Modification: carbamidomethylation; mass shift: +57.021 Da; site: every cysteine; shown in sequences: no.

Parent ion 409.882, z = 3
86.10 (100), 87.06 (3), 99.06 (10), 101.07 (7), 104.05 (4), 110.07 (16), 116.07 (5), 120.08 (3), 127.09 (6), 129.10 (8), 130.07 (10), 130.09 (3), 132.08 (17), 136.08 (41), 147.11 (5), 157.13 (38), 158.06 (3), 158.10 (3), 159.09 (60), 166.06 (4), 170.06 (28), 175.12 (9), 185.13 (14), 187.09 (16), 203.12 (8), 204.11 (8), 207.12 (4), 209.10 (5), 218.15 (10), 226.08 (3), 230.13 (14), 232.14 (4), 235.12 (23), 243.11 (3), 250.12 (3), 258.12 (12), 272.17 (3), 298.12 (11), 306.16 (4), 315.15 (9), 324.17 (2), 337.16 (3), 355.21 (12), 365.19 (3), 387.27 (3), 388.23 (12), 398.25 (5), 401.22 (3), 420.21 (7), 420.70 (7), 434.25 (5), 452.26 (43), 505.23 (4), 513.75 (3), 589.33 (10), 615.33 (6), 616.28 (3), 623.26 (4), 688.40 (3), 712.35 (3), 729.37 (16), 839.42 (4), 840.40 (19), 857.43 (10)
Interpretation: LAWQNYPHAK
ID confidence: 99%
PTMs: none
Theoretical neutral mass: 1226.6196 Da
Taxon: Candidatus Nitrospira
Neutral mass: 1226.624 Da
Assigned peaks: 86.10 is L/I immonium, 87.06 is N immonium, 101.07 is Q immonium, 110.07 is H immonium, 129.10 is y1-H2O, 130.09 is y1-NH3, 136.08 is Y immonium, 147.11 is y1, 157.13 is a2, 159.09 is W immonium, 185.13 is b2, 207.12 is int. PH-CO, 209.10 is int. HA, 218.15 is y2, 230.13 is int. AW-CO, 235.12 is int. PH, 243.11 is int. QN, 258.12 is int. AW, 306.16 is int. PHA, 315.15 is int. WQ, 355.21 is y3, 420.70 is y7-NH3^2, 434.25 is y4-H2O, 452.26 is y4, 513.75 is y8-NH3^2, 615.33 is y5, 712.35 is y6-NH3, 729.37 is y6, 840.40 is y7-NH3, 857.43 is y7

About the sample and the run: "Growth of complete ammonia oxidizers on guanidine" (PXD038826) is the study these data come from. This sample is of Candidatus Nitrospira inopinata origin. The digest was prepared with trypsin. Spectra were acquired by HCD fragmentation; the instrument was Q Exactive HF.